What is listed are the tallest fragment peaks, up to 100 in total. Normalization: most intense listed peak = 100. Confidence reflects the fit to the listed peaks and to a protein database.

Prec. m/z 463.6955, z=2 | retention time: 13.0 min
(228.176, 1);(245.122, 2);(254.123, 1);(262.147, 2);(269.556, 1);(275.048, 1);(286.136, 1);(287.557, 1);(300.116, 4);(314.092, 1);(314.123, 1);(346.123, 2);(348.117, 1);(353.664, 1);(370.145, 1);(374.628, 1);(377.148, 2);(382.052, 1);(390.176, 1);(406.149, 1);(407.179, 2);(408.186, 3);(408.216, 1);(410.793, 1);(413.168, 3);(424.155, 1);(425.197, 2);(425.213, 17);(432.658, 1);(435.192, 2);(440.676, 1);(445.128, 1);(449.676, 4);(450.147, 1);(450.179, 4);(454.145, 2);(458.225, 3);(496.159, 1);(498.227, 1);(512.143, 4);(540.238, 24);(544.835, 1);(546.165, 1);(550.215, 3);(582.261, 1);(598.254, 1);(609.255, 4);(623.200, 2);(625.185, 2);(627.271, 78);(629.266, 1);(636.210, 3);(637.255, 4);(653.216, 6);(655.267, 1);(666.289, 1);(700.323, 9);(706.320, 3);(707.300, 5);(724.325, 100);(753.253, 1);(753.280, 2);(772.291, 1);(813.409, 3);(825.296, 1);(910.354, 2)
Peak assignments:
262.15,y2 +SR
425.21,y3 +Y
540.24,y4 +D
627.27,y5 +S
724.33,y6 +P
300.12,b3 +SDP
245.12,y2-NH3
408.19,y3-NH3
609.26,y5-H2O
706.32,y6-H2O
707.30,y6-NH3
353.66,y6-H2O²⁺
550.22,int. PSDYS
Sequences that fit:
#1 SDPSDYSR, 99%
Monoisotopic mass: 925.3777 Da | Precursor error: -1.4 ppm | Matched intensity: 70% | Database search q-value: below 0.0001 | From protein: Tryptophan--tRNA ligase (trpS, Q9AC05) | Organism: Caulobacter vibrioides

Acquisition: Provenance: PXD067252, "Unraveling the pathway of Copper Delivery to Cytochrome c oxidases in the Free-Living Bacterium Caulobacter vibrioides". organism=Caulobacter vibrioides NA1000. Sample details: strain: NA1000; material: whole cells. Cleavage enzyme: trypsin. Source instrument: timsTOF Pro.